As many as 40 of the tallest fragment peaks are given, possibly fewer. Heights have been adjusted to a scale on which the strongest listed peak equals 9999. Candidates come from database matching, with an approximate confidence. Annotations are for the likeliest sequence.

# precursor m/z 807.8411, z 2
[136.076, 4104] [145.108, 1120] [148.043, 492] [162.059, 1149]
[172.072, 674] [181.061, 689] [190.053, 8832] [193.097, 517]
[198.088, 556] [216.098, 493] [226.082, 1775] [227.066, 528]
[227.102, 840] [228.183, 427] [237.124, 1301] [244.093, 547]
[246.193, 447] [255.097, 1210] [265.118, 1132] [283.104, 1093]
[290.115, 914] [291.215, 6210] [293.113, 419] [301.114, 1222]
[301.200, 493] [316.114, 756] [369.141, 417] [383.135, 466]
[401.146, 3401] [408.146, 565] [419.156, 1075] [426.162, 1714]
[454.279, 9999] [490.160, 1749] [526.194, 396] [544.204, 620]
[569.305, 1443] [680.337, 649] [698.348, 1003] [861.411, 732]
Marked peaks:
m/z 291.215: y1 +K[iTRAQ4plex]
m/z 454.279: y2 +Y
m/z 569.305: y3 +D
m/z 698.348: y4 +E
m/z 861.411: y5 +Y
m/z 190.053: b1 +[Acetyl]-M[Oxidation]
m/z 490.160: b4 +ENG
m/z 680.337: y4-H2O
m/z 255.097: b2-CH4SO
m/z 369.141: b3-CH4SO
m/z 426.162: b4-CH4SO
m/z 162.059: a1
m/z 172.072: internal NG
m/z 216.098: internal EN-CO
m/z 226.082: internal EN-H2O
m/z 237.124: internal YT-CO
m/z 244.093: internal EN
m/z 265.118: internal YT
m/z 283.104: internal ENG-H2O
m/z 293.113: internal YE
m/z 301.114: internal ENG
m/z 136.076: Imm-Y
m/z 145.108: intact tag
Candidates, best first:
  [Acetyl]-M[Oxidation]ENGYTYEDYK[iTRAQ4plex], 0.99
Modifications: acetylation on the N-terminus, oxidation on M1 and an iTRAQ 4-plex tag on K11
Elemental formula: C68[13C]3H99N14[15N]O26S
Precursor mass error: -0.1 ppm
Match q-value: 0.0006
Protein match: Purine nucleoside phosphorylase (PNP, P00491)
Protein positions: 1-11
Measured neutral mass: 1613.668 Da
Stretches of unproven order: E2-G4, Y5-T6

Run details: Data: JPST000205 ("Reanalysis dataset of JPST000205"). In terms of species, the sample is from Homo sapiens. Conditions of this sample: strain: HCT116; material: cells; health: colorectal cancer; itraq mix: metastatic clone (116, 117) vs non-metastatic parent clone (114, 115). Protease used: trypsin. The mass spectrometer was LTQ Orbitrap Velos.